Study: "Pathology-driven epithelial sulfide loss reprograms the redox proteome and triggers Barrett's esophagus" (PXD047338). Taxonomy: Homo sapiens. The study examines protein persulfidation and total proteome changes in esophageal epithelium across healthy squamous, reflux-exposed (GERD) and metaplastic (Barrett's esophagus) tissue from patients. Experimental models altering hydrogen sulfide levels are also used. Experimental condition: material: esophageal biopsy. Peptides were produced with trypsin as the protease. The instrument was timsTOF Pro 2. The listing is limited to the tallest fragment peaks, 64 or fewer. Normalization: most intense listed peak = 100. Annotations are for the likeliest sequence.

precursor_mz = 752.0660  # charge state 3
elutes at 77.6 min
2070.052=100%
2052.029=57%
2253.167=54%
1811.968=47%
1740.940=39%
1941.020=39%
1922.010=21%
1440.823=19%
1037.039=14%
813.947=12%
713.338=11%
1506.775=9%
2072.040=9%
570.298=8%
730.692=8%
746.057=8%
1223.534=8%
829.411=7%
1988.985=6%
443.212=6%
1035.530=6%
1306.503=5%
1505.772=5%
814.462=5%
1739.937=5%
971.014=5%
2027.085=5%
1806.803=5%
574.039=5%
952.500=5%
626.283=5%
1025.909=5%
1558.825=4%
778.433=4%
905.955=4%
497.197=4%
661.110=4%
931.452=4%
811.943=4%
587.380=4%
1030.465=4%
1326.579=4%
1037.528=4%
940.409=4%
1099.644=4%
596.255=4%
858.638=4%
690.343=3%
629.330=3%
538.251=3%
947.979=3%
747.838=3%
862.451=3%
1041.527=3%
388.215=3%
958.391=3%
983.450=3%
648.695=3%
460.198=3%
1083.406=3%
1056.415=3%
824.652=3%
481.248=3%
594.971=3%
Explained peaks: 1099.644 = y8, 1440.823 = y11, 778.433 = y12^2+, 813.947 = y13^2+, 1740.940 = y14, 1811.968 = y15, 1941.020 = y16, 971.014 = y16^2+, 2070.052 = y17, 1035.530 = y17^2+, 443.212 = b4, 570.298 = y4-NH3, 862.451 = y14-NH3^2+, 2052.029 = y17-H2O, 690.343 = b13-NH3^2+, 746.057 = precursor-H2O^3+
Assignment: ALEEANADLEVKIRDW(kyn)HLK, outside chance, 35%
Observed mass: 2253.176 Da